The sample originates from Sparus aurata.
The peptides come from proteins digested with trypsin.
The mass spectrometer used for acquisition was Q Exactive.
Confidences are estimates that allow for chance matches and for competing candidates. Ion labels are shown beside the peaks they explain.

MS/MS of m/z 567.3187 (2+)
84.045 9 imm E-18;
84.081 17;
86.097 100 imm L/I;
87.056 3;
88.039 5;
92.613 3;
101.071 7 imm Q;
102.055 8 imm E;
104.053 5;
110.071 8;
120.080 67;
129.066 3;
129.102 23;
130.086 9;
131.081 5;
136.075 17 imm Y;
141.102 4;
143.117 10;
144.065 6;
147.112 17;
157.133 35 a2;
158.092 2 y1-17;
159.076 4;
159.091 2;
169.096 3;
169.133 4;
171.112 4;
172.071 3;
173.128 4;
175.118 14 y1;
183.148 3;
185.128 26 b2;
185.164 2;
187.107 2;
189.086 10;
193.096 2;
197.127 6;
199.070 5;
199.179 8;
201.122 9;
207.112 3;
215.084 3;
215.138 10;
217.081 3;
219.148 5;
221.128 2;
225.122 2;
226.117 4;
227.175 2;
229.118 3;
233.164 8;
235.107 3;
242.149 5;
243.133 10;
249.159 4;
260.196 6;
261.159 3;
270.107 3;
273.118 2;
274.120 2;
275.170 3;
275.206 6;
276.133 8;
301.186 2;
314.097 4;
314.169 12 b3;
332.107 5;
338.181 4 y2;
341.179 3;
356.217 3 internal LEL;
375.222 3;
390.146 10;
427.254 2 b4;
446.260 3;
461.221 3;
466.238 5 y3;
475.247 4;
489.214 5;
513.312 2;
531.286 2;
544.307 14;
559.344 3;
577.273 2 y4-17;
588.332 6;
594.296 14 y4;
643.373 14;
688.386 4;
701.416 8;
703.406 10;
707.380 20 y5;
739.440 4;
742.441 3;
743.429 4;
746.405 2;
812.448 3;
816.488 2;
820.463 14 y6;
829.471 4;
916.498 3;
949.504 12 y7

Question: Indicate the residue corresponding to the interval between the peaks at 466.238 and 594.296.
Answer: The distance between the peaks is 128.058, which fits the residue mass of glutamine (Q), 128.059.

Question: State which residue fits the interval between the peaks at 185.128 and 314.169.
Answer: It works out to 129.041, which fits glutamate (E) (residue mass 129.043).

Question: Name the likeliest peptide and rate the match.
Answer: ALELLQQYR
ID confidence: 99%